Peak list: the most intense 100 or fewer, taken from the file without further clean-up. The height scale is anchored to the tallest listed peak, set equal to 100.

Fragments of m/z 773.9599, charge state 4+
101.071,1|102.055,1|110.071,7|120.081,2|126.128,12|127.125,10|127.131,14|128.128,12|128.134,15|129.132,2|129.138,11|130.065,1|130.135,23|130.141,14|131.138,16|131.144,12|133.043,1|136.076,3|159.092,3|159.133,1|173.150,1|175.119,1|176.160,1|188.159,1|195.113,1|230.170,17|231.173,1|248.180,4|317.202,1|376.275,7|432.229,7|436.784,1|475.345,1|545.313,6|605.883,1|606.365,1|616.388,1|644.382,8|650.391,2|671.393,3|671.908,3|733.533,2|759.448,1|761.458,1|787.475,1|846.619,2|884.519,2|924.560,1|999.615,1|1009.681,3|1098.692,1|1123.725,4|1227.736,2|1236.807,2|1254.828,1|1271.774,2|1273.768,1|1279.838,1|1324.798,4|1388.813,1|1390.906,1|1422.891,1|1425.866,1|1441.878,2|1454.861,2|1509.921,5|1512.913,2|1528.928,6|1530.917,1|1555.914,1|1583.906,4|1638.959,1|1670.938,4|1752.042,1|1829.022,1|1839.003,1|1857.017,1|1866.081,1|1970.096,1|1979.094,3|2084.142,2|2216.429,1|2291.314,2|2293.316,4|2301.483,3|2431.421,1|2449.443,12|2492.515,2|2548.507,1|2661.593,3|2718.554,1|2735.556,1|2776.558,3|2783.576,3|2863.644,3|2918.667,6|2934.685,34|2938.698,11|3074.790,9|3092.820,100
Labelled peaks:
376.275 → y1 +K[TMT6plex]
733.533 → y2 +K[TMT6plex]
846.619 → y3 +L
1009.681 → y4 +Y
1123.725 → y5 +N
1236.807 → y6 +L
1422.891 → y7 +W
1509.921 → y8 +S
1638.959 → y9 +E
1752.042 → y10 +L
1866.081 → y11 +N
2449.443 → y14 +PK[TMT6plex]E
2548.507 → y15 +V
2661.593 → y16 +L
1388.813 → y17++ +D
317.202 → b1 +[TMT6plex]-S
432.229 → b2 +D
545.313 → b3 +L
644.382 → b4 +V
1098.692 → b6 +PK[TMT6plex]
1227.736 → b7 +E
671.393 → b8++ +N
1454.861 → b9 +L
1583.906 → b10 +E
1670.938 → b11 +S
1857.017 → b12 +W
1970.096 → b13 +L
2084.142 → b14 +N
2431.421 → y14-H2O
1839.003 → b12-H2O
616.388 → a4
1555.914 → a10
1829.022 → a12
3092.820 → precursor
102.055 → imm. E
136.076 → imm. Y
159.092 → imm. W
230.170 → whole tag
126.128 → reporter
127.125 → reporter
127.131 → reporter
128.128 → reporter
128.134 → reporter
129.132 → reporter
129.138 → reporter
130.135 → reporter
130.141 → reporter
131.138 → reporter
131.144 → reporter
231.173 → whole tag isotope
Proposed peptide: [TMT6plex]-SDLVPK[TMT6plex]ENLESWLNYLK[TMT6plex]K[TMT6plex] - 0.99
PTMs: a TMT 6/10/11-plex tag on the N-terminus, a TMT 6/10/11-plex tag on K6, a TMT 6/10/11-plex tag on K17 and a TMT 6/10/11-plex tag on K18
Theoretical neutral mass: 3091.8093 Da
Matched intensity: 71%
Backbone bonds with an ion: 16 of 17
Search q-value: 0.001
Protein match: Guanine nucleotide-binding protein-like 3 (GNL3, Q9BVP2)
Location: 180-197
Species: Homo sapiens
Observed mass: 3091.810 Da

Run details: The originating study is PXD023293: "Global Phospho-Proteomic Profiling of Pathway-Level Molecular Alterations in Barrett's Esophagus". Organism of origin: Homo sapiens. Sample conditions: material: esophageal biopsy; multiplexed: Barrett's esophagus, paired adjacent normal and non-Barrett's control biopsies. Digestion was done with trypsin. Spectra were acquired on Q Exactive HF-X. Charge deconvolution was applied to those fragments whose charge was readable.